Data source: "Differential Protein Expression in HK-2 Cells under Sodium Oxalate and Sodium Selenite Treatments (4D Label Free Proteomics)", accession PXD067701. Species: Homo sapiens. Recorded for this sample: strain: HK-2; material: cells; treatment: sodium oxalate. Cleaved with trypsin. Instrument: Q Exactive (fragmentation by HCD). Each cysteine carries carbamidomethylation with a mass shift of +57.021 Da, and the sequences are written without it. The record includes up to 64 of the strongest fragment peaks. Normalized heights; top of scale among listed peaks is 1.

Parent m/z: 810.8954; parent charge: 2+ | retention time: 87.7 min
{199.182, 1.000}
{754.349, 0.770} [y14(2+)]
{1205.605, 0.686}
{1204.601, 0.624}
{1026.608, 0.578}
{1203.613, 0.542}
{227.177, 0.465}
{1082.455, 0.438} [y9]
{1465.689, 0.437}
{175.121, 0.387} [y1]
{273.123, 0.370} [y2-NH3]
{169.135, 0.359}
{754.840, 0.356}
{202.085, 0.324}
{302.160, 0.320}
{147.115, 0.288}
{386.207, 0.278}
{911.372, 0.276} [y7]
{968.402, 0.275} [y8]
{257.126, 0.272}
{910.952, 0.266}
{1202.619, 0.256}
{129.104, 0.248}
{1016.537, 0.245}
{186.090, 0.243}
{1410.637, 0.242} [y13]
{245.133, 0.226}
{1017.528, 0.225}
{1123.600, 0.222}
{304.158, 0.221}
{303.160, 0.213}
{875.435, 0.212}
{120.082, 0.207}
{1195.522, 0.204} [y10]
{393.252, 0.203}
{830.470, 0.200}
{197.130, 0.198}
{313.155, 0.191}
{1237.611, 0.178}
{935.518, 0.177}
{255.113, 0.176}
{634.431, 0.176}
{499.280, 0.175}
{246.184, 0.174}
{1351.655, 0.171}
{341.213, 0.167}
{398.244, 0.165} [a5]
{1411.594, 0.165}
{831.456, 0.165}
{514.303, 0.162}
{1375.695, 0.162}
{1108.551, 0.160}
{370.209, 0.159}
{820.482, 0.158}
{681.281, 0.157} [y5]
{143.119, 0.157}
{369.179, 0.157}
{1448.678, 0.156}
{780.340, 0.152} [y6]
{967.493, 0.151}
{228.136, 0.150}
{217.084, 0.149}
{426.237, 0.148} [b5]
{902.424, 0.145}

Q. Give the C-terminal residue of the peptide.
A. Arginine, symbol R.

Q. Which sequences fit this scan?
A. IPGSALNGMVEMMDR
Match confidence: 0.99
Not ruled out: none in contention

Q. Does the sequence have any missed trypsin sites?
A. None.

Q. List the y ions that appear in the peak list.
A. y1, y5, y6, y7, y8, y9, y10, y13 and y14.